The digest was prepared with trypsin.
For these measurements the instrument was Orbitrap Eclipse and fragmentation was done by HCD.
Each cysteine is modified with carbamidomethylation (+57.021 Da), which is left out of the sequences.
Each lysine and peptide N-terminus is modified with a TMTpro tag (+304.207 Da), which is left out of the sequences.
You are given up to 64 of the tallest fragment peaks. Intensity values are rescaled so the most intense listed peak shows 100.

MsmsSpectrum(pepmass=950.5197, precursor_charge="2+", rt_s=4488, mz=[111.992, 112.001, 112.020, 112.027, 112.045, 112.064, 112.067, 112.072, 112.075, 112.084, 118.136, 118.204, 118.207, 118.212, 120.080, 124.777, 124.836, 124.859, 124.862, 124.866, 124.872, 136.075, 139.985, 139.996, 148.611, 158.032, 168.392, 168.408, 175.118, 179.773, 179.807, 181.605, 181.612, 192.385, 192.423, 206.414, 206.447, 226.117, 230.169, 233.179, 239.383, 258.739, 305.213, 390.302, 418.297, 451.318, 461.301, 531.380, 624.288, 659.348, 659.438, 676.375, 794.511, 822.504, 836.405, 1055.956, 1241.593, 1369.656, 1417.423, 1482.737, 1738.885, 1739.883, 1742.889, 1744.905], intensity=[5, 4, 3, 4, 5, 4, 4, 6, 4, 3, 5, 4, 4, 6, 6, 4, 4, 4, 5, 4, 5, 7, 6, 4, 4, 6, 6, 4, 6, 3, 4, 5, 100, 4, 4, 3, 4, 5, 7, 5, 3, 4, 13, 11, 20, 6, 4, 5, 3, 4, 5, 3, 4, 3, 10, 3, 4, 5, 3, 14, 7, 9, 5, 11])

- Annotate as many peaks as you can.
  y1 +R 175.118, y5 676.375, y6 +C 836.405, y9 +YLE 1241.593, y10 +Q 1369.656, y11 +L 1482.737, b1 +I 418.297, b2 +L 531.380, b3 +Q 659.438, b4 +Y 822.504, y5-NH3 659.348, a1 390.302, a4 794.511, imm Y 136.075, intact tag 305.213

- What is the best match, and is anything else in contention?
  ILQYLECPQYLR [99%]

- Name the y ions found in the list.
  y1, y5, y6, y9, y10 and y11.

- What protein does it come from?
  28S rRNA (uridine-N(3))-methyltransferase (SPOUT1, Q5T280), residues 145 to 156.